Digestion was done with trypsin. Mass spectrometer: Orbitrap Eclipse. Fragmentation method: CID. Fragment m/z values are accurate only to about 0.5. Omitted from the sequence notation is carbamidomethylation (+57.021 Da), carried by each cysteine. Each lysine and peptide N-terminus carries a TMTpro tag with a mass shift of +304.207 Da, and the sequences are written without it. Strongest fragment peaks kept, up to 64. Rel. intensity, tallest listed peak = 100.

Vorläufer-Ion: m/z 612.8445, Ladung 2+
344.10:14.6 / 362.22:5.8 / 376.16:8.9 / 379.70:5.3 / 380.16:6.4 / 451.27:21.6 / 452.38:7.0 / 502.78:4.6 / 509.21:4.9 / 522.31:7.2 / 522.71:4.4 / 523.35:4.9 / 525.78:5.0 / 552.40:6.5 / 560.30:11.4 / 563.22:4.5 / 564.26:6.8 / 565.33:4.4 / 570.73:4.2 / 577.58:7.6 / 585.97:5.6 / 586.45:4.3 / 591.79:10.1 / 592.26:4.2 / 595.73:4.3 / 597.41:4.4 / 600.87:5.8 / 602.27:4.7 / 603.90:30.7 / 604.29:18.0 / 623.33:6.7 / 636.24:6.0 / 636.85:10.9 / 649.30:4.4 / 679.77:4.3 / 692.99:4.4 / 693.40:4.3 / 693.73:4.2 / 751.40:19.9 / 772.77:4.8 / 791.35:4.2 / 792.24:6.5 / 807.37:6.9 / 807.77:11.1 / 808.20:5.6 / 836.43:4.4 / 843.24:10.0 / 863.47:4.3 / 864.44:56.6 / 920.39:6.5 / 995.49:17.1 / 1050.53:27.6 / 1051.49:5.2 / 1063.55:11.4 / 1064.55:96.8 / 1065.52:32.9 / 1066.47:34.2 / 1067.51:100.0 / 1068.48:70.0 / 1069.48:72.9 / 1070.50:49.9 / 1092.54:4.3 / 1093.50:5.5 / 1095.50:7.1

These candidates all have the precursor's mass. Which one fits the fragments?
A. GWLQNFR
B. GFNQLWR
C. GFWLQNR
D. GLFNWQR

GFNQLWR (B).

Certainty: very high, 99%
Peaks accounted for:
  602.27 y4
  863.47 y6
  362.22 b1
  509.21 b2
  623.33 b3
  751.40 b4
  864.44 b5
  1050.53 b6
  344.10 y2-NH3
  603.90 parent-H2O++
  1051.49 b6 isotope